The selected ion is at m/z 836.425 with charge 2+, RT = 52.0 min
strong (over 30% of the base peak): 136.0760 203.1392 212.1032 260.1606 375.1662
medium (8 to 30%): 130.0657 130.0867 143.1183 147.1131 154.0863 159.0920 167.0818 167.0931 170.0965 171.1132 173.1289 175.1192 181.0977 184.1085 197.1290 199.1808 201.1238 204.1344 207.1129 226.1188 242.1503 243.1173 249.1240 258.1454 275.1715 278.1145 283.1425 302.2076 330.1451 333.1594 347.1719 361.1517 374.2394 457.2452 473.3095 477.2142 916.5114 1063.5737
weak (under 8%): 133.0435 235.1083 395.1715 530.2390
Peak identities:
* 136.0760 = immonium Y
* 375.1662 = int. PNY
* 207.1129 = a2
* 275.1715 = y3
* 374.2394 = y4
* 916.5114 = y10
* 204.1344 = y2
* 147.1131 = y1
* 1063.5737 = y11
* 130.0867 = y1-NH3
* 258.1454 = y3-NH3
* 473.3095 = y5
* 235.1083 = b2
Leading candidate: SFPNYFGGSEIVVAGK
Match confidence: high, 99%
Not ruled out: -
Theoretical neutral mass: 1670.8304 Da
Intensity explained: 33%
Backbone bonds with an ion: 8 of 15
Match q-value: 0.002
Residues whose order the peaks leave open: S1-F2, P3-Y5, G7-I11

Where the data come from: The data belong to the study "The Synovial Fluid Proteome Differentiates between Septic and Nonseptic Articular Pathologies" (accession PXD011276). The biological material was derived from Equus caballus. The sample: material: synovial fluid; health: healthy; collection: post mortem, abattoir; extract: ProteoMiner low-abundance protein enrichment, on-bead tryptic digest. Digest: trypsin. Note that the instrument was Q Exactive.